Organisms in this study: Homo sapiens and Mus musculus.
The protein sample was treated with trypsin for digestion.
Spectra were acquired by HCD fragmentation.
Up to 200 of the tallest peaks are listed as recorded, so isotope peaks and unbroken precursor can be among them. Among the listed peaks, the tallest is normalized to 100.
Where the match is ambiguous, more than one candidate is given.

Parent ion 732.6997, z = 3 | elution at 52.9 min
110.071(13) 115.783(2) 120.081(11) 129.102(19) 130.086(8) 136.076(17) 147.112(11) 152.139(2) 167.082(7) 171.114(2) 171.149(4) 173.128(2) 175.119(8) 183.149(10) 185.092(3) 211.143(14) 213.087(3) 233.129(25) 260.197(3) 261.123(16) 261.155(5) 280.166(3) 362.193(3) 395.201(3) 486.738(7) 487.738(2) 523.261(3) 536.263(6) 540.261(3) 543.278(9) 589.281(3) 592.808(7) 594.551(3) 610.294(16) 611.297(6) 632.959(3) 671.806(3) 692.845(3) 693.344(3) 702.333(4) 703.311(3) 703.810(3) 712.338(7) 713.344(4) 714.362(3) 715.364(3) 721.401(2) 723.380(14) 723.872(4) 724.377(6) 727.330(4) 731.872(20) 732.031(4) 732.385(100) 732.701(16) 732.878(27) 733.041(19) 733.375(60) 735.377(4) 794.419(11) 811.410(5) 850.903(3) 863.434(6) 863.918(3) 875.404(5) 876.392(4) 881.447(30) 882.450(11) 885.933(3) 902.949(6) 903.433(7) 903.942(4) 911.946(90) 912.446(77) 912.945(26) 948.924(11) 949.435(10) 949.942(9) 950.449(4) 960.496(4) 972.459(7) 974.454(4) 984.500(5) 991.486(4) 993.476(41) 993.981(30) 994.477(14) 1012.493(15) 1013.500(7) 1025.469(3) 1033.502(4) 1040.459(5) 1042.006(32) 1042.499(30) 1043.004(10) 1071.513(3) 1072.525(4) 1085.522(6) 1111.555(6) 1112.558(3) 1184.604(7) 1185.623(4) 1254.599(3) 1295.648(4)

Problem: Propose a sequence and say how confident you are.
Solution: {"IPYPGRTNADVMSALSQGYR": "99%"}

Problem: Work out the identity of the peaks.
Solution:
mz,ion
175.119,y1
395.201,y3
523.261,y4
610.294,y5
723.380,y6
362.193,y6^2
794.419,y7
881.447,y8
1012.493,y9
1111.555,y10
911.946,y17^2
993.476,y18^2
1042.006,y19^2
211.143,b2
1085.522,b10
543.278,b10^2
1184.604,b11
592.808,b11^2
902.949,y17-H2O^2
903.433,y17-NH3^2
1033.502,y19-NH3^2
692.845,b13-H2O^2
183.149,a2
732.701,precursor^3
233.129,internal PY-CO
261.123,internal PY
136.076,Y immonium
611.297,y5 iso1
693.344,b13-H2O^2 iso1
724.377,y6 iso1
733.041,precursor^3 iso1
882.450,y8 iso1
903.942,y17-NH3^2 iso1
912.446,y17^2 iso1
912.945,y17^2 iso2
993.981,y18^2 iso1
994.477,y18^2 iso2
1013.500,y9 iso1
1042.499,y19^2 iso1
1043.004,y19^2 iso2
1112.558,y10 iso1